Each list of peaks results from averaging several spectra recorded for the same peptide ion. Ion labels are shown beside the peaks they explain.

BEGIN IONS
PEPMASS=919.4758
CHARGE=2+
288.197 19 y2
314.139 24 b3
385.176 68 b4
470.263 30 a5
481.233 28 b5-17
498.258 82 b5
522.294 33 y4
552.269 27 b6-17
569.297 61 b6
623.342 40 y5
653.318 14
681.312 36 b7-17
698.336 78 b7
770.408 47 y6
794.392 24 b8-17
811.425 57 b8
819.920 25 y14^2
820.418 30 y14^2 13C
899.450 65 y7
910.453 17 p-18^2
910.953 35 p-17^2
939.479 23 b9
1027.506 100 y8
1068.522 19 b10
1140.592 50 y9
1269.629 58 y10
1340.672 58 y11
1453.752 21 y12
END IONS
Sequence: AQNALAEIQEFTSFLR
Conf.: 0.99
Close rivals: none found
Elemental formula: C82H128N22O26; Calculated monoisotopic mass: 1836.9370 Da; Share of listed intensity explained: 99%; Bond coverage: 12 of 15

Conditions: The biological material was derived from Zea mays. Ion dissociation was performed by CID.